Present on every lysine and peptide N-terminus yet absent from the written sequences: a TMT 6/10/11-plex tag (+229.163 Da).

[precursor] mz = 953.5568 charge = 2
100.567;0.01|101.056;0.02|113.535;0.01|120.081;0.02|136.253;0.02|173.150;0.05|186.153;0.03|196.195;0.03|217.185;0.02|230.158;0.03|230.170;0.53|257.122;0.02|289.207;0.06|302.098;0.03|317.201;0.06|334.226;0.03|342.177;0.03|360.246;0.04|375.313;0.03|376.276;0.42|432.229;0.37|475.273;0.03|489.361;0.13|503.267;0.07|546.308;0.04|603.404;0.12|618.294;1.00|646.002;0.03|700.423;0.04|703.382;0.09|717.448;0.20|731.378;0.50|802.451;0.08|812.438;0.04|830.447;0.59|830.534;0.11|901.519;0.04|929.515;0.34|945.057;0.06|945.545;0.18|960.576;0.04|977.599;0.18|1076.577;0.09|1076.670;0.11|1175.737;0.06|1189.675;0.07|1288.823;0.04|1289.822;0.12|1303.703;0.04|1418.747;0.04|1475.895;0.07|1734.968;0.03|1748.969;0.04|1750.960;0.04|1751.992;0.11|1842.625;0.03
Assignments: [(376.276, "y1"), (489.361, "y2"), (603.404, "y3"), (717.448, "y4"), (830.534, "y5"), (977.599, "y6"), (1076.670, "y7"), (1175.737, "y8"), (1288.823, "y9"), (317.201, "b1"), (432.229, "b2"), (503.267, "b3"), (618.294, "b4"), (731.378, "b5"), (830.447, "b6"), (929.515, "b7"), (1076.577, "b8"), (1189.675, "b9"), (1303.703, "b10"), (700.423, "y4-NH3"), (960.576, "y6-NH3"), (812.438, "b6-H2O"), (289.207, "a1"), (475.273, "a3"), (703.382, "a5"), (802.451, "a6"), (901.519, "a7"), (302.098, "internal DAD"), (342.177, "internal LNN"), (120.081, "imm. F"), (230.170, "cleaved tag")]
Assignment: SDADLVVFLNNLK (99%)
PTMs: only the fixed ones
Molecular formula: C81[13C]8H146N18[15N]2O25
Bond coverage: 12 of 12
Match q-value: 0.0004
Species: Canis lupus
Observed mass: 1905.099 Da
Stretches of unproven order: none

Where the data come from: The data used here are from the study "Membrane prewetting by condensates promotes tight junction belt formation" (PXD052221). Organism(s): Canis lupus familiaris. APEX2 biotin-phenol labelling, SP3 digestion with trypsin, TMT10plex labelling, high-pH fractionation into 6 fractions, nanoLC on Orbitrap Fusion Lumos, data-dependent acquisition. Conditions of this sample: strain: MDCK-II. Proteins were cut into peptides with trypsin. Analysis was carried out on Orbitrap Fusion Lumos.